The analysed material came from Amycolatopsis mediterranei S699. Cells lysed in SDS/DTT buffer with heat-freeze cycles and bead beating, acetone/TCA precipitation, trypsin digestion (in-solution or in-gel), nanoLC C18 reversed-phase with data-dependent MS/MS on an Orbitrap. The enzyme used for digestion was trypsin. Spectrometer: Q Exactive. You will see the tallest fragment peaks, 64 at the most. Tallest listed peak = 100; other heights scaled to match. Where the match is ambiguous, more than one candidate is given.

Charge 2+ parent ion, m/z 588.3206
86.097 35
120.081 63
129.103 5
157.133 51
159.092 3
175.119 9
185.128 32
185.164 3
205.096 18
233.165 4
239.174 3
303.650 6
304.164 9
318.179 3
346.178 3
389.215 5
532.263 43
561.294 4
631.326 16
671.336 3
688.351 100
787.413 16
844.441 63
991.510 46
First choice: ALFGVGVGWNR
Estimated probability: 99%
Mods: none
Calculated mass: 1174.6247 Da
Error: +1.6 ppm
Explained intensity: 94%
Residues the ladder does not order: A1-L2, G8-N10
Peak assignments: 86.097 imm(L/I), 120.081 imm(F), 157.133 a2, 159.092 imm(W), 175.119 y1, 185.128 b2, 205.096 int. FG, 304.164 int. FGV, 318.179 int. LFG, 389.215 b4, 532.263 y4, 631.326 y5, 688.351 y6, 787.413 y7, 844.441 y8, 991.510 y9